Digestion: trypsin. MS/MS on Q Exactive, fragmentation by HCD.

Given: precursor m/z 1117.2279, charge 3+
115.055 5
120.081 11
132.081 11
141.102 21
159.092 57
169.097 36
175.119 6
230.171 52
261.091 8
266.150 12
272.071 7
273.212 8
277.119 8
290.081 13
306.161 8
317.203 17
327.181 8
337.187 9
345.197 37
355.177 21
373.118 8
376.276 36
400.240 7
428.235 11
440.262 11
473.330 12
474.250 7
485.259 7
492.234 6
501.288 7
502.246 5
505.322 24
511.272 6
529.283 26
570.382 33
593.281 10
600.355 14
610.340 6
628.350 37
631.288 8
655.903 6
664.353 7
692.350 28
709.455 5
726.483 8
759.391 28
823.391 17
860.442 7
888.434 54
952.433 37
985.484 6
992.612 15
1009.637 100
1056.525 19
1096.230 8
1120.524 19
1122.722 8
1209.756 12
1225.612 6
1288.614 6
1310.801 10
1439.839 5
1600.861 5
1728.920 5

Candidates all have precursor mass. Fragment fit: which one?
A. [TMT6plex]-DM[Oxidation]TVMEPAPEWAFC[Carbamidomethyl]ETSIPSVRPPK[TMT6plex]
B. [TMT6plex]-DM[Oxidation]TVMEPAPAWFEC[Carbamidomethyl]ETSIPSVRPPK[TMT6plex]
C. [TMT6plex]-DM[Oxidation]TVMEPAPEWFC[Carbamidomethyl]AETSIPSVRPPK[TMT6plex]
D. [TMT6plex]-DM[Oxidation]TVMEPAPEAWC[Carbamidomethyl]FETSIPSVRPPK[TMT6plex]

B, peptide [TMT6plex]-DM[Oxidation]TVMEPAPAWFEC[Carbamidomethyl]ETSIPSVRPPK[TMT6plex]. b and y ions matched to peaks: 18 for A, 20 for B, 18 for C and 18 for D.

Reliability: very strong
What each peak is: {"376.276": "y1", "473.330": "y2", "570.382": "y3", "726.483": "y4", "1009.637": "y7", "505.322": "y7^2", "1122.722": "y8", "1209.756": "y9", "1310.801": "y10", "655.903": "y10^2", "1439.839": "y11", "1728.920": "y13", "345.197": "b1", "492.234": "b2", "593.281": "b3", "692.350": "b4", "823.391": "b5", "952.433": "b6", "1120.524": "b8", "1288.614": "b10", "709.455": "y4-NH3", "992.612": "y7-NH3", "428.235": "b2-CH4SO", "529.283": "b3-CH4SO", "628.350": "b4-CH4SO", "759.391": "b5-CH4SO", "888.434": "b6-CH4SO", "985.484": "b7-CH4SO", "1056.525": "b8-CH4SO", "317.203": "a1", "664.353": "a4", "141.102": "PA-CO internal", "169.097": "PA internal", "261.091": "ME internal", "266.150": "PAP internal", "272.071": "EC[Carbamidomethyl]-H2O internal", "277.119": "FE internal", "290.081": "EC[Carbamidomethyl] internal", "337.187": "PAPA internal", "355.177": "PAW internal", "440.262": "PSVR internal", "502.246": "PAWF internal", "631.288": "PAWFE internal", "120.081": "imm(F)", "159.092": "imm(W)", "230.171": "whole tag"}